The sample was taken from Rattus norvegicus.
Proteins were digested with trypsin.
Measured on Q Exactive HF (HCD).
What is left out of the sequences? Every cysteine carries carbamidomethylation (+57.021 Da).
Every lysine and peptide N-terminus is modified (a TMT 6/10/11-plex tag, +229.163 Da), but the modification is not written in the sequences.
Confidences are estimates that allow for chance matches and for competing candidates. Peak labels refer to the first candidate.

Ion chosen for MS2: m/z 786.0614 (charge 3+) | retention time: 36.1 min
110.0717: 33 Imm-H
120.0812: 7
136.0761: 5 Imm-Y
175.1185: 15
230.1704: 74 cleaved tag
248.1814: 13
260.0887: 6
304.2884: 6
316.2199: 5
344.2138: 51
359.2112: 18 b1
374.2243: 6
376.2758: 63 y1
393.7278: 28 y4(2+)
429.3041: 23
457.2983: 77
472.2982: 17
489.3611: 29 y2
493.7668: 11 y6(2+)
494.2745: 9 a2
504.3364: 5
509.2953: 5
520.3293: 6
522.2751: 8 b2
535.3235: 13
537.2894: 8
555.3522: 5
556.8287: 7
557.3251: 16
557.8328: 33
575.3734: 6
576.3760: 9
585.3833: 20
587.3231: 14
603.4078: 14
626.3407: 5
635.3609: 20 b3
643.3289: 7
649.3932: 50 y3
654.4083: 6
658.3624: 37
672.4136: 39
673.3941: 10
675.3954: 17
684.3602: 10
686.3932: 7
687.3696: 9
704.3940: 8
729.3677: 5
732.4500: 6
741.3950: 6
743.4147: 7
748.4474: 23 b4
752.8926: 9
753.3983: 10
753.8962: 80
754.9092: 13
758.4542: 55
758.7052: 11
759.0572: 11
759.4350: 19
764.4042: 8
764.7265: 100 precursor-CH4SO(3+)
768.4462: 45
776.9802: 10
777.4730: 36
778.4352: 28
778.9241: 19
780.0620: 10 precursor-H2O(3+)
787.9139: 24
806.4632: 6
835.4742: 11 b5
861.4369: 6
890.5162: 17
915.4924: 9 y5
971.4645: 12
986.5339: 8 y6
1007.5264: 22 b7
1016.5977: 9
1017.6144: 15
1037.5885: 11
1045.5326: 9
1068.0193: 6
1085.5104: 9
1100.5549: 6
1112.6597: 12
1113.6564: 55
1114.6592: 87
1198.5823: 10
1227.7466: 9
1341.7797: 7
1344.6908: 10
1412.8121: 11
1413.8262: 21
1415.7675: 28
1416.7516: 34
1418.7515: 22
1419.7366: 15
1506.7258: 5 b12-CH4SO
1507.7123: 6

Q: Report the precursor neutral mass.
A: Evaluating 3 × (m/z − 1.00728) gives 2355.162 Da.

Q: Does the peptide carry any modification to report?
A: Yes. Modification(s): oxidation on M8.

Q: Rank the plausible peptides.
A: EYLLSGDM(+15.99)SEAEHCLK, confident

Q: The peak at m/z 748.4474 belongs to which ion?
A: What appears at m/z 748.4474 is b4, namely the first 4 residues (EYLL), charge 1+.

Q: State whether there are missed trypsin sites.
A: Zero missed sites.

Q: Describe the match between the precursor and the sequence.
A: The m/z calculates to 786.0570, so the error is +5.6 ppm.